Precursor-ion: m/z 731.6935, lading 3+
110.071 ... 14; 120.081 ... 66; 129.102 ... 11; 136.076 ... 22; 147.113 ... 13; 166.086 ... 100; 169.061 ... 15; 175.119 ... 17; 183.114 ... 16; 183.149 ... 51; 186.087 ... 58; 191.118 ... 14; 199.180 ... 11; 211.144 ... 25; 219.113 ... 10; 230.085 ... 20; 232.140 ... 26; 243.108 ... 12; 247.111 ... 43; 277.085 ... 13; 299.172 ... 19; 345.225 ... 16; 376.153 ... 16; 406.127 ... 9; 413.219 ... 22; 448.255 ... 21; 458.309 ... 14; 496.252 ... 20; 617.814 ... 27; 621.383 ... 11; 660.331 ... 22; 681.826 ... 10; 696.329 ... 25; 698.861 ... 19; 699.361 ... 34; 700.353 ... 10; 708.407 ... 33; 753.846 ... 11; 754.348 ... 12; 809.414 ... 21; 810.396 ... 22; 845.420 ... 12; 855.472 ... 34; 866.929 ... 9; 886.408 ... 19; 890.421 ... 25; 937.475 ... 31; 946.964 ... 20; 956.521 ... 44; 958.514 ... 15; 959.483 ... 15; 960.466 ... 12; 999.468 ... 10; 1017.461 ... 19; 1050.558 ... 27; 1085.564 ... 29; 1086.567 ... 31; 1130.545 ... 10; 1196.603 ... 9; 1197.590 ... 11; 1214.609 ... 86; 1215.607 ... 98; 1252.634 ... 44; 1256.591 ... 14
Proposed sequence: FANQILSYGAELDADHPGFK
Match confidence: good, 90%
Alternatives: none found
Share of listed intensity explained: 18%
Backbone bonds with an ion: 8 of 19
Protein's organism: Rattus norvegicus
Order taken from the database: F1-A2, N3-Q4, S7-Y8, G9-L12, D13-H16, P17-F19
Peak identities: y1 (147.113), y4 (448.255), y8 (886.408), y12 (1256.591), y14^2 (753.846), y15^2 (810.396), y16^2 (866.929), b2 (219.113), b8 (937.475), y1-H2O (129.102), y7-NH3 (754.348), a2 (191.118), imm H (110.071), imm F (120.081), imm Y (136.076)

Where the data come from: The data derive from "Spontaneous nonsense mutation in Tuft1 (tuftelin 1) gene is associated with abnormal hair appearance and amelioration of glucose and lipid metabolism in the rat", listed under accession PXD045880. The sample is from Rattus norvegicus. The digestion used trypsin. Fragment spectra were generated by HCD and measured on Orbitrap Exploris 480.